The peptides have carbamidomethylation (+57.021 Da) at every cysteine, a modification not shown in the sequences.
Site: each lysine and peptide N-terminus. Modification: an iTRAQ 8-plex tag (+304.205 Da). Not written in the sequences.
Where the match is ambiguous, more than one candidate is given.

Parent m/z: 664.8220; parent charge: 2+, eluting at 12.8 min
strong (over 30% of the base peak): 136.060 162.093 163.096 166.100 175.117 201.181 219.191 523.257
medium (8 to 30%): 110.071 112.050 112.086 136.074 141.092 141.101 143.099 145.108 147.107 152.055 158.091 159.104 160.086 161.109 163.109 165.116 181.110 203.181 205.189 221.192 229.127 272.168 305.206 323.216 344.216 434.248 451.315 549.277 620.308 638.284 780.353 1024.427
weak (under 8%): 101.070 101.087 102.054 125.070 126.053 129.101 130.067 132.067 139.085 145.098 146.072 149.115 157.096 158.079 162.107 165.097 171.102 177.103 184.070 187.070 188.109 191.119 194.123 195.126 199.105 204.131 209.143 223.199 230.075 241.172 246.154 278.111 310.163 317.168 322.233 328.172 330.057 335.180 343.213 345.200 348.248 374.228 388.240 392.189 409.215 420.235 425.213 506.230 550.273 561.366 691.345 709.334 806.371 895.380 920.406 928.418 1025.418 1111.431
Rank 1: EDAAN[+0.9840]NYAR
P(correct): 0.99
PTMs: deamidation on N5; Theoretical neutral mass: 1327.6311 Da; Error: -1.3 ppm; Matched intensity: 25%
Fragment matches: 175.12 y1+; 246.15 y2+; 409.22 y3+; 523.26 y4+; 638.28 y5+; 780.35 y7+; 895.38 y8+; 434.25 b1+; 549.28 b2+; 620.31 b3+; 691.35 b4+; 806.37 b5+; 920.41 b6+; 158.09 y1-NH3+; 229.13 y2-NH3+; 392.19 y3-NH3+; 506.23 y4-NH3+; 102.05 E immonium; 112.09 R-NH3 immonium; 136.07 Y immonium

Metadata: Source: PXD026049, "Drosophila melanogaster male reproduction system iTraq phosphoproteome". Sample species: Drosophila melanogaster. Experimental condition: material: male reproductive system (testis, accessory gland, ejaculatory duct, ejaculatory bulb); extract: TiO2 phosphopeptide enrichment; mixed conditions: Wolbachia wMel-infected and uninfected males, 3 replicates each. Digestion: trypsin. Fragment spectra were generated by HCD and measured on Q Exactive HF.